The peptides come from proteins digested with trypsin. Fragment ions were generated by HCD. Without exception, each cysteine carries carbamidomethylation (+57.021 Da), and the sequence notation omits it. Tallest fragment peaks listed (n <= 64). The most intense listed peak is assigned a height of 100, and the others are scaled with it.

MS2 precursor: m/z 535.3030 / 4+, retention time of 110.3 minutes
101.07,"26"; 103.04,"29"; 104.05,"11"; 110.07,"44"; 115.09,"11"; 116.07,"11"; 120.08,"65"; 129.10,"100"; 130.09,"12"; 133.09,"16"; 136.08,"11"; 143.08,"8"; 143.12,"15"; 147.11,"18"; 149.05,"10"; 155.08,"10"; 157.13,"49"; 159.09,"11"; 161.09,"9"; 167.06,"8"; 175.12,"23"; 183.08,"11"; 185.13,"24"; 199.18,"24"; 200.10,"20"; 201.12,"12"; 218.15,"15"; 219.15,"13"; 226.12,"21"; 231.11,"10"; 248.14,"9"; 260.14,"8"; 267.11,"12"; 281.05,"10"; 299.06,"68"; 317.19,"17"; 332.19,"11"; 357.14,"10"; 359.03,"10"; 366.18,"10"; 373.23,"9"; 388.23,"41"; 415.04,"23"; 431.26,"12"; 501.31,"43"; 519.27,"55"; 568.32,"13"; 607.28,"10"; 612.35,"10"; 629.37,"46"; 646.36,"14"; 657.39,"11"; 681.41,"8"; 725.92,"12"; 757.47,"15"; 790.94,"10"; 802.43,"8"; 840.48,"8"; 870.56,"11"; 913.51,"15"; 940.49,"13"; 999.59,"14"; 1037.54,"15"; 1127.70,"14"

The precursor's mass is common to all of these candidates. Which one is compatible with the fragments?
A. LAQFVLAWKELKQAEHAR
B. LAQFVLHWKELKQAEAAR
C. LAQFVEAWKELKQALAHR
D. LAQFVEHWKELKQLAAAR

LAQFVEHWKELKQLAAAR, choice D.

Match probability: 99%
Peak annotations: [(120.08, "imm F"), (157.13, "a2"), (629.37, "y6"), (110.07, "imm H"), (501.31, "y5"), (388.23, "y4"), (101.07, "imm Q"), (185.13, "b2"), (175.12, "y1"), (317.19, "y3"), (757.47, "y7"), (913.51, "y15++"), (1127.70, "y10"), (999.59, "y9"), (725.92, "y12++"), (657.39, "y11++"), (159.09, "imm W"), (870.56, "y8"), (366.18, "int VEH"), (612.35, "y6-NH3")]